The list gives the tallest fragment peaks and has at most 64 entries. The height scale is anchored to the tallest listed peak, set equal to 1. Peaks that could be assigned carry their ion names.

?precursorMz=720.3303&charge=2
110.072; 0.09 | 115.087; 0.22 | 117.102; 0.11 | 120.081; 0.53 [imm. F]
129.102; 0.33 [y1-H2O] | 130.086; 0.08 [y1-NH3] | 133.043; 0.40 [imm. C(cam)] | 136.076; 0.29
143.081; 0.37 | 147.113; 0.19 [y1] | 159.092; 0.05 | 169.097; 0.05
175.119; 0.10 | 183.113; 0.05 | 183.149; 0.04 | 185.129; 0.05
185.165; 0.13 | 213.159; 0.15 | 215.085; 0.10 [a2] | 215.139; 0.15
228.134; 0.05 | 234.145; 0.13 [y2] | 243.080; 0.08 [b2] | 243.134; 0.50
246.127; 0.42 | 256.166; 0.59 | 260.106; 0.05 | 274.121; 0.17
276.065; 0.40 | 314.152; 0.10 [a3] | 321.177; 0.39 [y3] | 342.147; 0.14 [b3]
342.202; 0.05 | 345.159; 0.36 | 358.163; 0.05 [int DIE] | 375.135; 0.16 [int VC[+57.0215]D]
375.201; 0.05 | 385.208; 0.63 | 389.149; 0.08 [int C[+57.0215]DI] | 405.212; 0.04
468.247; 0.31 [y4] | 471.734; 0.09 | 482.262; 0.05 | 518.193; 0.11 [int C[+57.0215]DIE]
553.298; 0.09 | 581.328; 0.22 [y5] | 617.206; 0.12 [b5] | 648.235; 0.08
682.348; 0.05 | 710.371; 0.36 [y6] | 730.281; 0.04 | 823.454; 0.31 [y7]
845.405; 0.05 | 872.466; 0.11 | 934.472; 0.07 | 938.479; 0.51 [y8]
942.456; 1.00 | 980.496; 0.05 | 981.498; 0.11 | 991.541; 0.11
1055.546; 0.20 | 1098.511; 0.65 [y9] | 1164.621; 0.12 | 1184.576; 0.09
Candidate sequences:
1) C[+39.9949]VVC[+57.0215]DIELFSSK (0.75)
2) something else (0.25)

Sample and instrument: This one is from Nematostella vectensis. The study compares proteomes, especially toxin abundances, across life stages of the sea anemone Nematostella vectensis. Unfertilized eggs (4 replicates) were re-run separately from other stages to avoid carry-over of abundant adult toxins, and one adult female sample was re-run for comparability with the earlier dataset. The digesting enzyme was trypsin. Instrument of acquisition: Q Exactive. Note that fragments of known charge are reported as if singly charged.